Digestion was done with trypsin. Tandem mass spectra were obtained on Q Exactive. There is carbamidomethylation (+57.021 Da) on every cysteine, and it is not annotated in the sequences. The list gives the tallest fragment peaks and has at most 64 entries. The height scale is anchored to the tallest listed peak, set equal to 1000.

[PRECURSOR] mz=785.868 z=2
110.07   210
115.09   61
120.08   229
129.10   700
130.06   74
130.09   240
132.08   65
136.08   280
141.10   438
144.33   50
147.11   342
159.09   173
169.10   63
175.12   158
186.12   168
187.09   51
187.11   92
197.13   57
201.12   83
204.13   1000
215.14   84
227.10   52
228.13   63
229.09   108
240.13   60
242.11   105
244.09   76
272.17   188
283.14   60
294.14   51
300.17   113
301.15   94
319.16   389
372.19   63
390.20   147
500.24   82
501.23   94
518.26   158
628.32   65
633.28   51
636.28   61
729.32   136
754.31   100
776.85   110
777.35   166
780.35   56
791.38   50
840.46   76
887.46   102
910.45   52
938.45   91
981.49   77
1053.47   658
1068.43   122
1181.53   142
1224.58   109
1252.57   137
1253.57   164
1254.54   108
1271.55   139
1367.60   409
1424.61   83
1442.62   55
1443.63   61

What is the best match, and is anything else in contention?
LWGDRYFDQAN(deam)GK, confident

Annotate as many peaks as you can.
120.08 is imm. F | 129.10 is y1-H2O | 130.09 is y1-NH3 | 136.08 is imm. Y | 147.11 is y1 | 159.09 is imm. W | 186.12 is y2-H2O | 187.11 is y2-NH3 | 204.13 is y2 | 244.09 is internal DQ | 272.17 is a2 | 300.17 is b2 | 301.15 is y3-H2O | 319.16 is y3 | 372.19 is y4-H2O | 390.20 is y4 | 501.23 is y5-NH3 | 518.26 is y5 | 628.32 is b5 | 633.28 is y6 | 636.28 is y11(2+) | 729.32 is y12(2+) | 776.85 is prec-H2O(2+) | 777.35 is prec-NH3(2+) | 780.35 is y7 | 791.38 is b6 | 910.45 is a7 | 938.45 is b7 | 1053.47 is b8 | 1181.53 is b9 | 1224.58 is a10 | 1252.57 is b10 | 1253.57 is b10 13C | 1254.54 is y11-NH3 | 1271.55 is y11 | 1367.60 is b11 | 1424.61 is b12

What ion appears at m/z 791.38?
m/z 791.38 = b6; the first 6 residues (LWGDRY), charge 1+.

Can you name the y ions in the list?
y1, y2, y3, y4, y5, y6, y7, y11 and y12.

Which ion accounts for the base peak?
It is y2 at m/z 204.13: the last 2 residues (GK), charge 1+.

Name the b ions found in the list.
b2, b5, b6, b7, b8, b9, b10, b11 and b12.